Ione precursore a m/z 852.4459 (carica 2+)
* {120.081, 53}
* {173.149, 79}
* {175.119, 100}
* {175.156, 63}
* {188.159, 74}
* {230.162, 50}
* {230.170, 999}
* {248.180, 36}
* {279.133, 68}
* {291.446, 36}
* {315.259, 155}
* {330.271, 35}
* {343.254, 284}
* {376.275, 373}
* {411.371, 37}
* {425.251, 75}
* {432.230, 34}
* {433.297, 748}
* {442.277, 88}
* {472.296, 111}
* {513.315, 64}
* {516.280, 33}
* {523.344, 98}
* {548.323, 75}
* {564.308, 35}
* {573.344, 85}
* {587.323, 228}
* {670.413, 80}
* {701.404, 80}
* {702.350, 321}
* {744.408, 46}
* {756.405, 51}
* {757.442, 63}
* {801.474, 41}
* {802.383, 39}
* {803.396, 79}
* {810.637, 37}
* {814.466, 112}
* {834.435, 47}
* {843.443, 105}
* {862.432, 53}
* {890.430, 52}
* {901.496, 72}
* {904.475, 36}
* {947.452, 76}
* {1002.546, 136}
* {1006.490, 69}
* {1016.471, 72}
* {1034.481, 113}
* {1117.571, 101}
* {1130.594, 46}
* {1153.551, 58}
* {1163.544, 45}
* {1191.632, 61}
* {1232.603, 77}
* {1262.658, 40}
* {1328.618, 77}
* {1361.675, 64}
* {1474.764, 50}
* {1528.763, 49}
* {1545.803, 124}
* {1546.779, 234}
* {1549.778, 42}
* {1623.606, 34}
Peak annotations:
mz,ion
376.275,y1
523.344,y2
670.413,y3
757.442,y4
814.466,y5
901.496,y6
1002.546,y7
1117.571,y8
1232.603,y9
343.254,b1
472.296,b2
587.323,b3
702.350,b4
803.396,b5
890.430,b6
947.452,b7
1034.481,b8
1328.618,b10
1016.471,b8-H2O
1163.544,b9-H2O
315.259,a1
862.432,a6
1006.490,a8
843.443,p-H2O(2+)
120.081,imm F
230.170,tag ion
Putative IDs:
1) (tmt)-LEDDTSGSFFK(tmt) - 0.99
Modified residues: a TMT 6/10/11-plex tag on the N-terminus and a TMT 6/10/11-plex tag on K11 | Elemental formula: C71[13C]8H120N14[15N]2O25 | Calculated mass: 1702.8820 Da | Precursor error: -2.8 ppm | Bond coverage: 10 of 10 | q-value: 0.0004 | Protein match: Protein transport protein Sec16A (Sec16a, E9QAT4) | Residues: 576-586 | Organism: Mus musculus | Neutral mass: 1702.877 Da

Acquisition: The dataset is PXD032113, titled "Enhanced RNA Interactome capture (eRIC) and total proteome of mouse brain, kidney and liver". The sample under study is from Mus musculus. Recorded for this sample: strain: C57BL/6J; genotype: wild type. Proteins were digested with trypsin. The instrument used was Orbitrap Fusion Lumos.